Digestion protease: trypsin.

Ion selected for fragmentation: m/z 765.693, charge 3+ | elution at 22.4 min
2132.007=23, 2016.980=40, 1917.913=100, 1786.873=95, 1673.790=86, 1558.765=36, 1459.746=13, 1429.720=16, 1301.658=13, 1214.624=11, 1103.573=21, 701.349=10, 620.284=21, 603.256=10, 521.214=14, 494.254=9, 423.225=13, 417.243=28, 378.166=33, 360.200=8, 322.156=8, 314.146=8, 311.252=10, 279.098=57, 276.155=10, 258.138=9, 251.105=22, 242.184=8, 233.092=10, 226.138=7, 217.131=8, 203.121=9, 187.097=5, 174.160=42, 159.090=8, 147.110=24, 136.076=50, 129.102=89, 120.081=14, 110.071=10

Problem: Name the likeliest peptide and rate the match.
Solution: YDVMIDEQSPRPNQQAFEK, 99%

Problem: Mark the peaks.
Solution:
y2: 276.155
y3: 423.225
y10: 1214.624
y11: 1301.658
y12: 1429.720
y13: 1558.765
y15: 1786.873
y16: 1917.913
y17: 2016.980
y18: 2132.007
b2: 279.098
b3: 378.166
y1-H2O: 129.102
a2: 251.105
immonium F: 120.081
immonium Y: 136.076

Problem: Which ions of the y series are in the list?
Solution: y2, y3, y10, y11, y12, y13, y15, y16, y17 and y18.

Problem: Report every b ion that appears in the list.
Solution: b2 and b3.

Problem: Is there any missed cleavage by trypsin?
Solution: Zero.